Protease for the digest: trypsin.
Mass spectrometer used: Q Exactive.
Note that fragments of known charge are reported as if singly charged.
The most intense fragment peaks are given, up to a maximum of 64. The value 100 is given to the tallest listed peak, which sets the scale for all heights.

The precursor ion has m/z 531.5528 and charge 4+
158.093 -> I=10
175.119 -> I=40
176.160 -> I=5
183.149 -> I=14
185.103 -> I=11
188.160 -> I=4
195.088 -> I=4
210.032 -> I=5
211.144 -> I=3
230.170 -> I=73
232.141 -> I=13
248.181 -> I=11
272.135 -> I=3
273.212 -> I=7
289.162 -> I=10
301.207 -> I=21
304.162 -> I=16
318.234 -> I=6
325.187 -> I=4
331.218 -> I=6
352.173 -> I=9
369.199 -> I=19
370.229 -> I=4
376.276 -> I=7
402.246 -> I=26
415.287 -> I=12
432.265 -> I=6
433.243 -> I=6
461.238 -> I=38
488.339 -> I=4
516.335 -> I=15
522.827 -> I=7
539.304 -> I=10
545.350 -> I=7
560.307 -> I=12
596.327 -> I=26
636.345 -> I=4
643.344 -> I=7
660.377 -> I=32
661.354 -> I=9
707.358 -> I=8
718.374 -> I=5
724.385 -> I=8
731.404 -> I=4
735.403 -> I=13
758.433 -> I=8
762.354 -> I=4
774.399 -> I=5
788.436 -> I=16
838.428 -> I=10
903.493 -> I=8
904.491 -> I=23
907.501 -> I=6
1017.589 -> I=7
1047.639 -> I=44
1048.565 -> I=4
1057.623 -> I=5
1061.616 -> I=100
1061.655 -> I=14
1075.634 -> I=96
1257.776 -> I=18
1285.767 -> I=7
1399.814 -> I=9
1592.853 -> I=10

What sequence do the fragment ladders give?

Since the precursor at m/z 531.5528 has charge 4+, its neutral mass is 2122.182 Da.

Beginning at water plus a proton (19.018), read the y ions from the C-terminus:
y1 175.119: +156.101 = R
y2 232.141: +57.022 = G
y3 369.199: +137.058 = H
y5 539.304: +170.105 = a gap consistent with A + V, or G + L/I
y6 596.327: +57.023 = G
y7 724.385: +128.058 = Q
y8 838.428: +114.043 = N
y10 1048.565: +210.137 = a gap consistent with L/I + P
Delta mass, final y ion to intact peptide (MH+): 1074.62 = residues left unassigned

We read the b series from the N-terminus, starting from a proton (1.007):
b1 301.207: +300.200 = A with the terminal +229.16
b2 461.238: +160.031 = C(+57.02)
b3 560.307: +99.069 = V
b4 661.354: +101.047 = T
b5 718.374: +57.020 = G
b6 1075.634: +357.260 = K(+229.16)
b8 1285.767: +210.133 = a gap consistent with L/I + P
b9 1399.814: +114.047 = N

Together the steps give (tmt)-AC(cam)VTGK(tmt)[210.133 Da]NQG[170.105 Da]HGR, with each open stretch written as its mass.

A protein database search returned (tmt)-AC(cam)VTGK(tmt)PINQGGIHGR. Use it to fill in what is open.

- PI: calculated 210.137, observed 210.133
- GI: calculated 170.106, observed 170.105
Its calculated mass is 2122.184 Da, and the precursor gives 2122.182.

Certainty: near certain
Fragment annotation: y1-NH3 at 158.093, y1 at 175.119, int PI-CO at 183.149, y3^2 at 185.103, int HG at 195.088, int PI at 211.144, tag ion at 230.170, y2 at 232.141, a1 at 273.212, b1 at 301.207, int PIN at 325.187, y3-NH3 at 352.173, y3 at 369.199, int GK(tmt) at 415.287, a2 at 433.243, b2 at 461.238, int TGK(tmt) at 516.335, y5 at 539.304, b3 at 560.307, y6 at 596.327, b4-H2O at 643.344, b4 at 661.354, y7-NH3 at 707.358, b5 at 718.374, y7 at 724.385, y8 at 838.428, y15-NH3^2 at 903.493, a6 at 1047.639, y10 at 1048.565, b6-H2O at 1057.623, b6 at 1075.634, a8 at 1257.776, b8 at 1285.767, b9 at 1399.814